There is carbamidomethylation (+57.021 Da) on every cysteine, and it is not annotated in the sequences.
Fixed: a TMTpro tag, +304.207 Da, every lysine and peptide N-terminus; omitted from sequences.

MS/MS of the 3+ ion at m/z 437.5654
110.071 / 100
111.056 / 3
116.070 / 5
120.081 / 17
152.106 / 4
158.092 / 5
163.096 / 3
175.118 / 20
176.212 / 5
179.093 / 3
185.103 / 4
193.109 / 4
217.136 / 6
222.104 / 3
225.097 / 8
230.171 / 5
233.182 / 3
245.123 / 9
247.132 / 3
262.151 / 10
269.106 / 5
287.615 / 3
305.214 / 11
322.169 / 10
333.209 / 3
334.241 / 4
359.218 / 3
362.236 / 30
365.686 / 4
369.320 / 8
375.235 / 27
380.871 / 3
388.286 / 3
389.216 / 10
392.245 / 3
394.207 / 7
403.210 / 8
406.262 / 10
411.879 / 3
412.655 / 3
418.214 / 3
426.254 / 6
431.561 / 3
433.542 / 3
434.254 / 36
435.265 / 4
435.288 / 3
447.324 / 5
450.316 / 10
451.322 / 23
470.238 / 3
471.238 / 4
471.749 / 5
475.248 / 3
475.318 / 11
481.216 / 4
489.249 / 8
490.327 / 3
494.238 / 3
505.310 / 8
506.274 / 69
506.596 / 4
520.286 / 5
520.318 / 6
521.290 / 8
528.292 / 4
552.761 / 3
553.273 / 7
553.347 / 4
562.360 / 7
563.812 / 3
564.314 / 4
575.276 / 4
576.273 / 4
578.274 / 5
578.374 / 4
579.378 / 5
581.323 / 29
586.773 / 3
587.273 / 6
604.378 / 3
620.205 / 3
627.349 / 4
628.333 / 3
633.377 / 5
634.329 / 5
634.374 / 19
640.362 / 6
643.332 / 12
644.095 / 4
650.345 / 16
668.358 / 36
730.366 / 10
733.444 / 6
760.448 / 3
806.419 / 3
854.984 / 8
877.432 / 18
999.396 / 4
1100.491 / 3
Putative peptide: EFSHMLSR
Match probability: 0.99
Modifications: only the fixed ones | Molecular formula: C51[13C]7H92N14[15N]2O16S | Calculated mass: 1309.6773 Da | Error: -2.3 ppm | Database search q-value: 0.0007 | Protein's organism: Homo sapiens | Stretches of unproven order: none
Matched peaks: 175.118 = y1 | 262.151 = y2 | 375.235 = y3 | 506.274 = y4 | 643.332 = y5 | 322.169 = y5 2+ | 730.366 = y6 | 365.686 = y6 2+ | 877.432 = y7 | 434.254 = b1 | 581.323 = b2 | 668.358 = b3 | 403.210 = b4 2+ | 158.092 = y1-NH3 | 245.123 = y2-NH3 | 489.249 = y4-NH3 | 650.345 = b3-H2O | 394.207 = b4-H2O 2+ | 406.262 = a1 | 640.362 = a3 | 431.561 = prec-H2O 3+ | 225.097 = internal SH | 269.106 = internal HM | 110.071 = Imm-H | 120.081 = Imm-F | 305.214 = intact tag

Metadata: The sample derives from Homo sapiens. Sample conditions: run type: fraction series; material: spinal cord tissue; extract: high-pH reversed-phase peptide fraction; fraction: 86. Protein digestion was performed with trypsin. The measurements used Orbitrap Astral as the mass spectrometer and HCD for fragmentation.